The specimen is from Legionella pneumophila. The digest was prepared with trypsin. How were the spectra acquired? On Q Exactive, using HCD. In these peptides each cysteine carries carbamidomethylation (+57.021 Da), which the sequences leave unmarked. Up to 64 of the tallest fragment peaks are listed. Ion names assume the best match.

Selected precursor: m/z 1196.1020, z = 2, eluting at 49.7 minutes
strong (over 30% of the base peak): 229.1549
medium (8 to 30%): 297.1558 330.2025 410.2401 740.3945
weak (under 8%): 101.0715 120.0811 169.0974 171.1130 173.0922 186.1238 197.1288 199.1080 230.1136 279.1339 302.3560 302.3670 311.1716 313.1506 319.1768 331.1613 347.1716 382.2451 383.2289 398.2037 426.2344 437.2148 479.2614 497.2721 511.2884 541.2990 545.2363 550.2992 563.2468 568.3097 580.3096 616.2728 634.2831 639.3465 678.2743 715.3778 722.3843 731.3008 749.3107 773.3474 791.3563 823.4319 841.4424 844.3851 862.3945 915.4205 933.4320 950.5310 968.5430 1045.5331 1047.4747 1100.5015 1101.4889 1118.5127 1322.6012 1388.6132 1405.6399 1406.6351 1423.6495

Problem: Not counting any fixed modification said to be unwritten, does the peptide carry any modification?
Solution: Negative.

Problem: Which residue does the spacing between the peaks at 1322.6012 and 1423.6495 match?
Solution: The observed gap, 101.0483, agrees with the residue mass of threonine (T), 101.0477.

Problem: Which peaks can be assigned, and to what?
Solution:
229.15  y2
330.20  y3
968.54  y10
347.17  b4
563.25  b6
634.28  b7
749.31  b8
862.39  b9
933.43  b10
1047.47  b11
1118.51  b12
1322.60  b14
1423.65  b15
383.23  y4-H2O
541.30  y6-H2O
950.53  y10-H2O
545.24  b6-H2O
616.27  b7-H2O
731.30  b8-H2O
844.39  b9-H2O
915.42  b10-H2O
1100.50  b12-H2O
1101.49  b12-NH3
1405.64  b15-H2O
1406.64  b15-NH3
319.18  a4
169.10  PA internal
171.11  TP-CO internal
173.09  AT internal
199.11  TP internal
230.11  SAA internal
297.16  PAQ internal
331.16  SAAT internal
398.20  TPAQ internal
410.24  PAQI internal
497.27  PAQIS internal
568.31  PAQISA internal
101.07  Imm-Q
120.08  Imm-F

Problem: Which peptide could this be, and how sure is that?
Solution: AAGFTDADLANAGFTPAQISAATPL (0.99)

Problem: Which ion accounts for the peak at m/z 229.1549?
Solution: The signal at m/z 229.1549 corresponds to y2, namely the last 2 residues (PL), charge 1+.